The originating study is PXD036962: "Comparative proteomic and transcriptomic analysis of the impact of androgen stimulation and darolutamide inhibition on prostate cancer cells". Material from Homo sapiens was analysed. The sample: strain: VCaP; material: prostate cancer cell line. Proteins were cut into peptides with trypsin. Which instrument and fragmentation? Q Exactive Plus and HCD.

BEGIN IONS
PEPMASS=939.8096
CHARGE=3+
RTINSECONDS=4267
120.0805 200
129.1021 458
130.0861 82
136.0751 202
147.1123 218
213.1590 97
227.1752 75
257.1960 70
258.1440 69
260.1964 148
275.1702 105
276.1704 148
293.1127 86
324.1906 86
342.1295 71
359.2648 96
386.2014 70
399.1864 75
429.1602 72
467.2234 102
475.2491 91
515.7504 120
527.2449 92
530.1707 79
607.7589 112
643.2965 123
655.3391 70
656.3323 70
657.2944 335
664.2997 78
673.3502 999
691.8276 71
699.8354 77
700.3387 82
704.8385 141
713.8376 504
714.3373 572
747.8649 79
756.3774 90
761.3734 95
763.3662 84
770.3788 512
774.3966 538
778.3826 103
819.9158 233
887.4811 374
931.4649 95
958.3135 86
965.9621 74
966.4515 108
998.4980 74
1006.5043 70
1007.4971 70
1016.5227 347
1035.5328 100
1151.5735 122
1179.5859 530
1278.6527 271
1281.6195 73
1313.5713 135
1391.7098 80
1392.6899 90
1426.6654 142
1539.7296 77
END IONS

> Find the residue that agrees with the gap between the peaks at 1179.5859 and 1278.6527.
They sit 99.0668 apart, and that matches valine (V) (residue mass 99.0684).

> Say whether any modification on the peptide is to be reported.
None.

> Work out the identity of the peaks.
147.1123 [y1 +K], 275.1702 [y2 +Q], 475.2491 [y4 +AE], 673.3502 [y6 +PT], 774.3966 [y7 +T], 887.4811 [y8 +L], 1016.5227 [y9 +E], 1179.5859 [y10 +Y], 1278.6527 [y11 +V], 257.1960 [b2 +KK], 129.1021 [b2++], 607.7589 [b11++], 1313.5713 [b12 +V], 657.2944 [b12++], 1426.6654 [b13 +L], 713.8376 [b13++], 770.3788 [b14++ +I], 819.9158 [b15++ +V], 965.9621 [b17++ +YE], 130.0861 [y1-NH3], 258.1440 [y2-NH3], 386.2014 [y3-H2O], 655.3391 [y6-H2O], 966.4515 [b9-H2O], 761.3734 [b14-H2O++], 213.1590 [internal VL], 227.1752 [internal LI], 293.1127 [internal YE], 342.1295 [internal PED], 399.1864 [internal PTAE], 429.1602 [internal PEDS], 527.2449 [internal PTAEQ], 530.1707 [internal PSDDD], 136.0751 [imm Y], 714.3373 [b13++ isotope]

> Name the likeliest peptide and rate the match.
KKPEDSPSDDDVLIVYELTPTAEQK (99%)